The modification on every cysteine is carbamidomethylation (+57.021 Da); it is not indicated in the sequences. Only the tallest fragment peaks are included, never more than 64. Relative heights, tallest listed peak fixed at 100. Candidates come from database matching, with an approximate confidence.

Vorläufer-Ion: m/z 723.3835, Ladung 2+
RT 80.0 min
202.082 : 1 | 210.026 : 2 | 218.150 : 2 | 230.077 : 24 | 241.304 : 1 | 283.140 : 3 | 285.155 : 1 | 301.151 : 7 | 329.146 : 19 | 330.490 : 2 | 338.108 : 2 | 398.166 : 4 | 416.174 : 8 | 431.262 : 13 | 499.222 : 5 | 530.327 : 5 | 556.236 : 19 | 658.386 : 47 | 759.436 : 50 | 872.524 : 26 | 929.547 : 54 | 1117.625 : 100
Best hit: [Carbamyl]-DAVSTGLTGAVNVAK (very likely)
Modified residues: carbamylation on the N-terminus
Molecular formula: C60H104N18O23
Precursor error: +0.2 ppm
Bonds covered: 10 of 14
Protein: Perilipin-4 (PLIN4, Q96Q06)
Species: Homo sapiens
Order not fixed by the main ion series: D1-A2, G9-A10, N12-V13, A14-K15
Fragment annotation: 202.082 a2, 218.150 y2, 230.077 b2, 285.155 int AVN, 301.151 a3, 329.146 b3, 398.166 b4-H2O, 416.174 b4, 431.262 y4, 499.222 b5-H2O, 530.327 y5, 556.236 b6-H2O, 658.386 y7, 759.436 y8, 872.524 y9, 929.547 y10, 1117.625 y12

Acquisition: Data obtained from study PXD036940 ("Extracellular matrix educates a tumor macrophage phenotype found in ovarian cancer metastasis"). Sample species: Homo sapiens. The sample: clinical group: ovarian cancer metastasis; extract: ECM enrichment, urea solubilization, trypsin digest. The enzyme used for digestion was trypsin. MS used: Q Exactive.